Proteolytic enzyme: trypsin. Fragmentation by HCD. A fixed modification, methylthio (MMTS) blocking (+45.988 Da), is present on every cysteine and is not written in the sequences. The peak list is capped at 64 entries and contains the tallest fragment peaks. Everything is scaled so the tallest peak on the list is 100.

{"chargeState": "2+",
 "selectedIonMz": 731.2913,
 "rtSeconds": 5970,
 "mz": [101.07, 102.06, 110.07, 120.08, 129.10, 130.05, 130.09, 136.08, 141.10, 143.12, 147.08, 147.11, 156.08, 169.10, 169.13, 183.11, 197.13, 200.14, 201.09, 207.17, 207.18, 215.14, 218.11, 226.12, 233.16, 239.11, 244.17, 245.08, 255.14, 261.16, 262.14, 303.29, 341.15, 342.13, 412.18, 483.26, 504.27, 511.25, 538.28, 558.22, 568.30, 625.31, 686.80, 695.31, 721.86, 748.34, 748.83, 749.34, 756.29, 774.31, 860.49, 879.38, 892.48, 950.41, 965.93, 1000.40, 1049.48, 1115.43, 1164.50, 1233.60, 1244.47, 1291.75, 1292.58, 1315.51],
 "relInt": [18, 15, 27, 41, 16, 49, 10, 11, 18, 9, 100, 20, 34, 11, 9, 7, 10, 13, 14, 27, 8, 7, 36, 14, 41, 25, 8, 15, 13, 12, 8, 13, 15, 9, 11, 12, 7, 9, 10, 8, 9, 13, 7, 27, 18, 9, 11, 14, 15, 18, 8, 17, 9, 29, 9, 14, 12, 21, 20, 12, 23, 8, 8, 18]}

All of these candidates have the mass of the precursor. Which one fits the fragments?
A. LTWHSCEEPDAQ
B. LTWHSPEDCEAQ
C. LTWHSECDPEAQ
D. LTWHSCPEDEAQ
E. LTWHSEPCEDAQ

LTWHSCPEDEAQ, labeled D. Compare the matched b and y ions: 8 for A, 9 for B, 9 for C, 11 for D and 8 for E.

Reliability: confident, 99%
Peak identities: 147.08 [y1 +Q], 218.11 [y2 +A], 215.14 [b2 +LT], 538.28 [b4 +WH], 625.31 [b5 +S], 774.31 [b6 +C], 1000.40 [b8 +PE], 1115.43 [b9 +D], 558.22 [b9++], 1244.47 [b10 +E], 1315.51 [b11 +A], 130.05 [y1-NH3], 201.09 [y2-NH3], 197.13 [b2-H2O], 756.29 [b6-H2O], 342.13 [int. PED], 101.07 [imm Q], 102.06 [imm E], 110.07 [imm H]
Likely interfering peptide: APQDVAMEDLEDK (2+, m/z 730.83): 147.11 [y1], 169.10 [b2], 262.14 [y2], 412.18 [b4], 504.27 [y4], 511.25 [b5], 748.34 [y6], 879.38 [y7], 950.41 [y8], 1049.48 [y9], 1164.50 [y10]